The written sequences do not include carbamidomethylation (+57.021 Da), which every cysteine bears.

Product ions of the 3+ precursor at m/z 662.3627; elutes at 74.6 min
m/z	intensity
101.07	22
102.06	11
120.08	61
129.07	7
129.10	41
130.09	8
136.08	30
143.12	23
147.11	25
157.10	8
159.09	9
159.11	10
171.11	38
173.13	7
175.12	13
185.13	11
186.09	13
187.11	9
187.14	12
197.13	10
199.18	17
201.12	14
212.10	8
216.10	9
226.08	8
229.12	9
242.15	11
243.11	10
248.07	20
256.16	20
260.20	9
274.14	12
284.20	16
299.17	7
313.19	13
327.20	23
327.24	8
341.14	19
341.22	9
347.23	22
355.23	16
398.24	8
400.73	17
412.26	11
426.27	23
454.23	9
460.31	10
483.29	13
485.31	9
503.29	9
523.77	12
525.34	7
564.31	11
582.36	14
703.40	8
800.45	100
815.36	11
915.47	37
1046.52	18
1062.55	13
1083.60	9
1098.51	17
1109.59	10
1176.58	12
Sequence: VALAAVGVQNFDPNEISLK (confident)
Molecular formula: C89H145N23O28
Bond coverage: 15 of 18
Measured neutral mass: 1984.066 Da
Ion assignments: y1 at 147.11, y2 at 260.20, y3 at 347.23, y4 at 460.31, y6 at 703.40, y7 at 800.45, y7^2 at 400.73, y8 at 915.47, y9 at 1062.55, y10 at 1176.58, b2 at 171.11, b3 at 284.20, b4 at 355.23, b5 at 426.27, b6 at 525.34, b7 at 582.36, y1-18 at 129.10, y1-17 at 130.09, a2 at 143.12, a4 at 327.24, internal VG at 157.10, internal IS-28 at 173.13, internal AL at 185.13, internal IS at 201.12, internal PN at 212.10, internal AAV at 242.15, internal QN at 243.11, internal ALA at 256.16, internal AAVG at 299.17, internal ALAA at 327.20, internal PNE at 341.14, internal PNEI at 454.23, immonium Q at 101.07, immonium E at 102.06, immonium F at 120.08

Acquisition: Origin (species): Actinia fragacea. The protein sample was treated with trypsin for digestion. MS instrument: Q Exactive HF.